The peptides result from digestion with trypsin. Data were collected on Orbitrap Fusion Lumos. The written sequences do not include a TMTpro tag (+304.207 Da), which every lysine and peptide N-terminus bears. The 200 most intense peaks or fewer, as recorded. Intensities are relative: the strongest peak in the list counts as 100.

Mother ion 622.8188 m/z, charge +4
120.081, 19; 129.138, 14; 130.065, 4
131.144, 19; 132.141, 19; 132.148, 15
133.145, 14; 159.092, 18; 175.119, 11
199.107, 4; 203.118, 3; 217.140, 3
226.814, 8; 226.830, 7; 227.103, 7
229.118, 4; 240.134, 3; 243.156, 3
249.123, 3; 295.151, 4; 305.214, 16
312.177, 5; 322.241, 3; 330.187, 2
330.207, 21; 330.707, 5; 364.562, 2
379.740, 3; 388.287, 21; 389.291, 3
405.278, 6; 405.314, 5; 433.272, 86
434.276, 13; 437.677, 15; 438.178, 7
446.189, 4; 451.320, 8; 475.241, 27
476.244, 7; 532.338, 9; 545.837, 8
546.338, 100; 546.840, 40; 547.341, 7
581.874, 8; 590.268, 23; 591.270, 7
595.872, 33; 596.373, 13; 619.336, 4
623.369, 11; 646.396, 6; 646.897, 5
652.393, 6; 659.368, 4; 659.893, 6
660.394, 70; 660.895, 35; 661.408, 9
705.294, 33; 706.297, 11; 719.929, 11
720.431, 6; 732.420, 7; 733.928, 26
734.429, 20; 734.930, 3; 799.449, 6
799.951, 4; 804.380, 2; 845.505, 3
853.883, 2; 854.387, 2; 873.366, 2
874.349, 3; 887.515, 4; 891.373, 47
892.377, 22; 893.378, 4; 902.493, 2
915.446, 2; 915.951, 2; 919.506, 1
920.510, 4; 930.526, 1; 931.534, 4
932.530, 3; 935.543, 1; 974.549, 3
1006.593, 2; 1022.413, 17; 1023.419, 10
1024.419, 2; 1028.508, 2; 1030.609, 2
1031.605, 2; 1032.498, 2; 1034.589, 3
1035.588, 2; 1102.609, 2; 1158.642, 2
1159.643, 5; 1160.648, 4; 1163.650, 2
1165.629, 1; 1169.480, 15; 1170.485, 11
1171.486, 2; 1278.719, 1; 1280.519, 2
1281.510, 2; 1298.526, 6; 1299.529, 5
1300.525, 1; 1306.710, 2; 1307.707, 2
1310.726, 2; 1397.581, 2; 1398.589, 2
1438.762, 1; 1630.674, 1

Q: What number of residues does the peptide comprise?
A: Residues: 14.

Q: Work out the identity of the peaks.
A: 175.119 [y1] | 312.177 [y2] | 475.241 [y3] | 590.268 [y4] | 705.294 [y5] | 891.373 [y6] | 446.189 [y6++] | 1022.413 [y7] | 1169.480 [y8] | 1298.526 [y9] | 1397.581 [y10] | 915.446 [y11++] | 1028.508 [y13++] | 433.272 [b1] | 659.368 [b3] | 546.338 [b4++] | 595.872 [b5++] | 660.394 [b6++] | 733.928 [b7++] | 799.449 [b8++] | 295.151 [y2-NH3] | 873.366 [y6-H2O] | 874.349 [y6-NH3] | 437.677 [y6-NH3++] | 1280.519 [y9-H2O] | 405.278 [a1] | 199.107 [int(PE-CO)] | 227.103 [int(PE)] | 229.118 [int(VE)] | 887.515 [int(PEKVE)] | 1034.589 [int(PEKVEF)] | 120.081 [immonium F] | 159.092 [immonium W] | 305.214 [cleaved tag] | 129.138 [reporter] | 131.144 [reporter] | 132.141 [reporter] | 132.148 [reporter] | 133.145 [reporter] | 434.276 [b1 isotope] | 438.178 [y6-NH3++ isotope] | 476.244 [y3 isotope] | 546.840 [b4++ isotope] | 547.341 [b4++ 2nd isotope] | 591.270 [y4 isotope] | 596.373 [b5++ isotope] | 660.895 [b6++ isotope] | 706.297 [y5 isotope] | 734.429 [b7++ isotope] | 734.930 [b7++ 2nd isotope] | 799.951 [b8++ isotope] | 892.377 [y6 isotope] | 893.378 [y6 2nd isotope] | 915.951 [y11++ isotope] | 1023.419 [y7 isotope] | 1024.419 [y7 2nd isotope] | 1035.588 [int(PEKVEF) isotope] | 1170.485 [y8 isotope] | 1171.486 [y8 2nd isotope] | 1299.529 [y9 isotope] | 1300.525 [y9 2nd isotope] | 1398.589 [y10 isotope]

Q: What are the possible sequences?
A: QPEKVEFMWDDYHR
Probability correct: 99%
Runners-up: none in contention
Likely also present: EQGLLEQINSK (3+, m/z 623.03): 451.320 [y1] | 619.336 [b3] | 652.393 [y3] | 732.420 [b4] | 845.505 [b5] | 974.549 [b6] | 1102.609 [b7]